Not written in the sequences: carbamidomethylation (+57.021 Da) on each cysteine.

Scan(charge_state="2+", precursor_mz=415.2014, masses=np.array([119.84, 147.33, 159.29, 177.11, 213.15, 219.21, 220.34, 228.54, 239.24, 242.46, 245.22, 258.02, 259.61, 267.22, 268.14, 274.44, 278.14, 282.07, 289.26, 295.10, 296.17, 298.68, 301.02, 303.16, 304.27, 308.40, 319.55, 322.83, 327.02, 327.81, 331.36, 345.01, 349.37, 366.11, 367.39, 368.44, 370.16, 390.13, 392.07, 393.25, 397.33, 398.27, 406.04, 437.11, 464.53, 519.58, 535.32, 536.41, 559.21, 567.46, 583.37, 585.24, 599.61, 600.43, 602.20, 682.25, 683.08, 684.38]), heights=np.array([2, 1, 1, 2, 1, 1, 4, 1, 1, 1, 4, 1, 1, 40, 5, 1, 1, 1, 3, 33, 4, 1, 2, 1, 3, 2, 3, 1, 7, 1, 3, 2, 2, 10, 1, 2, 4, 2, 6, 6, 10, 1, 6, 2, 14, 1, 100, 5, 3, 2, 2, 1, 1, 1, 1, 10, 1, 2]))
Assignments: {"245.22": "y2-NH3+", "267.22": "a2+", "295.10": "b2+", "366.11": "b3+", "393.25": "y3+", "437.11": "b4+", "464.53": "y4+", "535.32": "y5+", "536.41": "y5+ 13C", "682.25": "y6+", "683.08": "y6+ 13C"}
Interpretation: FFAAMDK
How sure: confident
Not ruled out: none in contention
Molecular formula: C39H56N8O10S
Calculated mass: 828.3840 Da
Precursor error: +5.1 ppm
Bonds covered: 4 of 6
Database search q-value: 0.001
Protein: GMC oxidoreductase (M408DRAFT_23834, A0A0C3B8J7)
Neutral mass: 828.388 Da
Residues whose order the peaks leave open: M5-K7

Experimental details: The sample was taken from Serendipita vermifera MAFF 305830. The proteins were cleaved with trypsin. Fragment tolerance: 0.5 m/z.